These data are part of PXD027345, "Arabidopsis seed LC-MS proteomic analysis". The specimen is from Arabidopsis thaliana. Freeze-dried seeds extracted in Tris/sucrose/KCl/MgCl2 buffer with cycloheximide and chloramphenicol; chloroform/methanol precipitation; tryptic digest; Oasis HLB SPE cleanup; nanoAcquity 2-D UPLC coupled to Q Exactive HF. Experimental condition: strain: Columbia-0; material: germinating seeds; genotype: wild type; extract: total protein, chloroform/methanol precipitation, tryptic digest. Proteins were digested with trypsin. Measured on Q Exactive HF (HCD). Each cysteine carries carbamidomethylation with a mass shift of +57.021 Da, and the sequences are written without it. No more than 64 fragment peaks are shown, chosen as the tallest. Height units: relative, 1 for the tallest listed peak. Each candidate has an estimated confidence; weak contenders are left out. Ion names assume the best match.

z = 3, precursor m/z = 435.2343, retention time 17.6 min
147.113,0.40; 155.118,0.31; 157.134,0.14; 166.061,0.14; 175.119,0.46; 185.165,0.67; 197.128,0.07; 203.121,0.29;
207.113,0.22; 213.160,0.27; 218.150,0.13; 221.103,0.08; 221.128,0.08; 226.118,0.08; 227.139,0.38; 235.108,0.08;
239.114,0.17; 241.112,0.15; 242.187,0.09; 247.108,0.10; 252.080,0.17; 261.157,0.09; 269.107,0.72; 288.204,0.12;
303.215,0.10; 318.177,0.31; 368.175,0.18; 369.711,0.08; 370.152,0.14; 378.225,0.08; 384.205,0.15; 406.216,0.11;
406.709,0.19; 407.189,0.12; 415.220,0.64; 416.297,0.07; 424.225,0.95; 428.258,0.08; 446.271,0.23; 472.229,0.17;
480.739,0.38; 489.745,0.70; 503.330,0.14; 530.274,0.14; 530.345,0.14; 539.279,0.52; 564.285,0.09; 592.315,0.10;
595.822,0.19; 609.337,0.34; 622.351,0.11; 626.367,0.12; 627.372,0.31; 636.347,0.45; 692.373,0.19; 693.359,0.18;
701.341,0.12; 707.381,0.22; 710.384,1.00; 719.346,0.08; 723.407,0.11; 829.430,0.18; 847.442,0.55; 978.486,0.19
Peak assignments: 147.11 -> y1 | 185.17 -> int LV-CO | 213.16 -> int LV | 221.10 -> int HT-H2O | 227.14 -> b2 | 239.11 -> int HT | 241.11 -> int MH-CO | 261.16 -> y2 | 269.11 -> int MH | 318.18 -> y3 | 368.18 -> int VMH | 370.15 -> int MHT | 415.22 -> y7-H2O++ | 424.23 -> y7++ | 446.27 -> y4 | 480.74 -> y8-H2O++ | 489.75 -> y8++ | 530.27 -> y9-H2O++ | 539.28 -> y9++ | 592.32 -> y5-NH3 | 595.82 -> y10++ | 609.34 -> y5 | 692.37 -> y6-H2O | 693.36 -> y6-NH3 | 710.38 -> y6 | 829.43 -> y7-H2O | 847.44 -> y7 | 978.49 -> y8
First choice: (+42.01)-ALVMHTYKGNK (prob. 99%)
Elemental formula: C58H94N16O16S | Theoretical neutral mass: 1302.6754 Da | Mass error: +4.3 ppm | Intensity explained: 65% | Source protein: Probable elongation factor 1-gamma 2 (At1g57720, Q9FVT2) | Organism: Arabidopsis thaliana